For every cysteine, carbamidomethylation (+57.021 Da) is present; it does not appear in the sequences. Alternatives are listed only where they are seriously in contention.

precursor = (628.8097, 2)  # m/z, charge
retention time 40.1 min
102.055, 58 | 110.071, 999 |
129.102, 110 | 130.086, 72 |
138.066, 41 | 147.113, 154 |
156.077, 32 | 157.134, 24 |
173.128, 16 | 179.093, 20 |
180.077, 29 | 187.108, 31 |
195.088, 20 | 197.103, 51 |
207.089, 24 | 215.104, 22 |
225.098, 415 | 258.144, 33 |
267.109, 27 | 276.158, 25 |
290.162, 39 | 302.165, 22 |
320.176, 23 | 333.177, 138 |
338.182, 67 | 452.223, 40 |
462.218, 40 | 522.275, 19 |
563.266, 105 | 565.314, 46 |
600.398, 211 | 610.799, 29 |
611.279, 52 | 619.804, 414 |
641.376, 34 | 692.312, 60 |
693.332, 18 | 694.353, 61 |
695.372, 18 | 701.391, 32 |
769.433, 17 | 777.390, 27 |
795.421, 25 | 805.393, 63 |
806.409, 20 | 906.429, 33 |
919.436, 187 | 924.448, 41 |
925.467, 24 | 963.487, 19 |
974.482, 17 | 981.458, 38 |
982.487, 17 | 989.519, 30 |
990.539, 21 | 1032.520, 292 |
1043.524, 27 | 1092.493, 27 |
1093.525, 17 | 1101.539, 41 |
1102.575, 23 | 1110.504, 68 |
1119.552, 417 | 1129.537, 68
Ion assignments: 102.055 (imm E); 110.071 (imm H); 129.102 (y1-H2O+); 130.086 (y1-NH3+); 147.113 (y1+); 197.103 (a2+); 207.089 (b2-H2O+); 225.098 (b2+); 258.144 (y2-H2O+); 276.158 (y2+); 333.177 (y3+); 338.182 (b3+); 452.223 (b4+); 462.218 (y4+); 563.266 (y5+); 565.314 (b5+); 619.804 (precursor-H2O++); 692.312 (y6+); 694.353 (b6+); 777.390 (b7-H2O+); 805.393 (y7+); 906.429 (b8-H2O+); 919.436 (y8+); 924.448 (b8+); 981.458 (b9+); 1032.520 (y9+); 1092.493 (b10-H2O+); 1101.539 (y10-H2O+); 1110.504 (b10+); 1119.552 (y10+)
Rank 1: HSINLETEGEK (0.99)
Calculated mass: 1255.6044 Da
Mass error: +0.3 ppm
Bonds covered: 10 of 10
Source protein: Inner membrane-spanning protein YciB (ispZ, Q1MAL2)
Position in protein: 204-214
Species: Rhizobium johnstonii
Stretches of unproven order: none

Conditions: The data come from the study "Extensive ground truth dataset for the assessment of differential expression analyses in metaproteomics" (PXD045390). Protease for the digest: trypsin. The instrument in this experiment was Orbitrap Exploris 480; ions were fragmented by HCD.